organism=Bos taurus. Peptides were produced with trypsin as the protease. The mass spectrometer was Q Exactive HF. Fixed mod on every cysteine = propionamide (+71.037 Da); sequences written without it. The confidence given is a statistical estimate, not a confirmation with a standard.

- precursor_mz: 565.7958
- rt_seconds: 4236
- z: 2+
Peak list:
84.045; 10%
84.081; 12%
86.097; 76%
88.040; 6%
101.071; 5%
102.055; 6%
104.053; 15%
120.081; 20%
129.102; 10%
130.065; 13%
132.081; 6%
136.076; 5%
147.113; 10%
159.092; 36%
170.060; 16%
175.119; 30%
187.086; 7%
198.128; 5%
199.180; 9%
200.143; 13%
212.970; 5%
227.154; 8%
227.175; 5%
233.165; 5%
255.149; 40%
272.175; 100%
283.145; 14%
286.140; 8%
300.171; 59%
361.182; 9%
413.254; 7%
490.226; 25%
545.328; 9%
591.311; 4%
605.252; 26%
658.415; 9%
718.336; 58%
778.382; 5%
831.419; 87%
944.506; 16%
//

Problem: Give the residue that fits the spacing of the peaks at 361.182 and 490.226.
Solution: The step is 129.044; glutamate (E) has residue mass 129.043 and matches it.

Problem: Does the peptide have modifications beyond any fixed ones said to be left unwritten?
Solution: No, nothing to report.

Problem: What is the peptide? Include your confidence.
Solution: WLILDEADR, almost certain

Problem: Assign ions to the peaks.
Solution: immonium E-H2O at 84.045 | immonium L/I at 86.097 | immonium D at 88.040 | immonium E at 102.055 | immonium W at 159.092 | y1 at 175.119 | internal LI-CO at 199.180 | internal LI at 227.175 | a2 at 272.175 | b2 at 300.171 | y3 at 361.182 | b3 at 413.254 | y4 at 490.226 | y5 at 605.252 | y6 at 718.336 | y7 at 831.419 | y8 at 944.506